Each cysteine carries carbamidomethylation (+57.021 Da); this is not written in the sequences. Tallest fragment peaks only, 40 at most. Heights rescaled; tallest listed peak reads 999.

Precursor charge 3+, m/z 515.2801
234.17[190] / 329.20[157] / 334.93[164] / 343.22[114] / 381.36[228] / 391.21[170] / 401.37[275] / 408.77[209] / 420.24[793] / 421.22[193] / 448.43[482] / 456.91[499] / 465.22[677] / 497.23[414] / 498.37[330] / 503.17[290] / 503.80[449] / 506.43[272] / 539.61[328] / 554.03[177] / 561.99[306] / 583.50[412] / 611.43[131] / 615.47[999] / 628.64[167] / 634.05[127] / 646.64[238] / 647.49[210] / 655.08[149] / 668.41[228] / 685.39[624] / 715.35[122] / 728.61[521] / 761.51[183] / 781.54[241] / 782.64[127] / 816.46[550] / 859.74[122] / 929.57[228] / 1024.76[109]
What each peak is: 401.37 y(3), 615.47 y(5), 728.61 y(6), 715.35 y(12)++, 816.46 b(7), 408.77 b(7)++, 929.57 b(8), 465.22 b(8)++, 668.41 b(6)-NH3, 343.22 b(3) or b(6)++, 685.39 b(6) or b(12)++
What it could be:
- DRAENVMIVDLLR [very strong]
Monoisotopic mass: 1542.8188 Da | Precursor mass error: -0.2 ppm | From protein: Anthranilate/para-aminobenzoate synthase component I (pabB, A0A0H3K7H3) | Residues: 230-242 | Organism: Staphylococcus aureus | Precursor neutral mass: 1542.818 Da | Stretches of unproven order: R2-M7, V9-D10, L11-R13

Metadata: Source organism: Staphylococcus aureus subsp. aureus str. Newman. Sample details: strain: Newman; material: cells; medium: chemically defined medium without methionine; treatment: methionine addition after methionine deprivation; dose: 10 mM methionine. The protein sample was treated with trypsin for digestion. Fragment m/z values are accurate only to about 0.5.